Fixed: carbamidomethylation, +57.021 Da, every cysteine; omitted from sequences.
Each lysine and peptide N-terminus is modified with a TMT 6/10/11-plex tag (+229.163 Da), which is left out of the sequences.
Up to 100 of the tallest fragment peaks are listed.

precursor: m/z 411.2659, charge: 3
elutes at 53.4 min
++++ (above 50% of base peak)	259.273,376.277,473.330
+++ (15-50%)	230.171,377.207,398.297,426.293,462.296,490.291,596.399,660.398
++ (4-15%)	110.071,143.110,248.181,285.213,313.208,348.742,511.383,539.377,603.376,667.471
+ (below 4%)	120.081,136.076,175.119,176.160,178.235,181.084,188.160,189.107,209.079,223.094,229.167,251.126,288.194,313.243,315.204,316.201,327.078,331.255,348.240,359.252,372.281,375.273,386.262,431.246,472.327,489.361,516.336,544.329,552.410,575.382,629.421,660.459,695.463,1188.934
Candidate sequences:
  M(ox)IIGVPK - almost certain
Explained intensity: 68%
Cleavages seen: 6 of 6
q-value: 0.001
Source protein: Alanine dehydrogenase (ald, Q08352)
Location: 1-7
Organism: Bacillus subtilis
Measured neutral mass: 1230.776 Da
Labelled peaks: 376.277 -> y1, 473.330 -> y2, 629.421 -> y4, 377.207 -> b1, 490.291 -> b2, 603.376 -> b3, 660.398 -> b4, 359.252 -> y1-NH3, 426.293 -> b2-CH4SO, 539.377 -> b3-CH4SO, 596.399 -> b4-CH4SO, 695.463 -> b5-CH4SO, 462.296 -> a2, 575.382 -> a3, 230.171 -> tag ion

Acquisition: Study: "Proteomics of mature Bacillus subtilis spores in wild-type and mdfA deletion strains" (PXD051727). Sample origin: Bacillus subtilis PY79. Sample details: strain: PY79; material: mature spores; extract: high pH reversed-phase peptide fraction; fraction: 7. Protease: trypsin. MS used: Orbitrap Fusion.